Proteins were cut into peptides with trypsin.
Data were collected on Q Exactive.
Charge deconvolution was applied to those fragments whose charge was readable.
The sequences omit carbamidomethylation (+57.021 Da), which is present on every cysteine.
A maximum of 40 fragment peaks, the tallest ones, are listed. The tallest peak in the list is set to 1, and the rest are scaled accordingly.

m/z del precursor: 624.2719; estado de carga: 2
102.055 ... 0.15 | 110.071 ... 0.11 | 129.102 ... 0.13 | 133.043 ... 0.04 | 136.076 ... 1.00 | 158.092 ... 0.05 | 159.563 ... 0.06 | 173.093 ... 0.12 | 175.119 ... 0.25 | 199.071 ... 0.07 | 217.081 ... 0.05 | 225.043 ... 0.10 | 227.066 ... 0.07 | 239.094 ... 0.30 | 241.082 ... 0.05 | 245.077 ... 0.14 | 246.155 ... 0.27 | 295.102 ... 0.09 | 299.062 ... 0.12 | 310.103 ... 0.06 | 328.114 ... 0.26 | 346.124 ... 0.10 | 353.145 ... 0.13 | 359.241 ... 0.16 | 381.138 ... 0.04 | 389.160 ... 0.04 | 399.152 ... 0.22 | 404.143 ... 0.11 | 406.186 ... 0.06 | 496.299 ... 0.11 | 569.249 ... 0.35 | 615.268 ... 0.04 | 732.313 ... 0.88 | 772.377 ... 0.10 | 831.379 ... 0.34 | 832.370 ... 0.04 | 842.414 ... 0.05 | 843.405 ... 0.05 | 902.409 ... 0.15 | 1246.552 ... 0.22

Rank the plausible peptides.
EDTAVYYCAR, 99%

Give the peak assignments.
a(1) 102.06 | imm C(cam) 133.04 | imm Y 136.08 | y(1)-NH3 158.09 | internal TA 173.09 | y(1) 175.12 | a(2) 217.08 | b(2)-H2O 227.07 | b(2) 245.08 | y(2) 246.16 | b(3)-H2O 328.11 | b(3) 346.12 | y(3)-NH3 389.16 | b(4)-H2O 399.15 | y(3) 406.19 | y(4) 569.25 | prec-H2O^2 615.27 | y(5) 732.31 | y(6) 831.38

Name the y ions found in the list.
y1, y2, y3, y4, y5 and y6.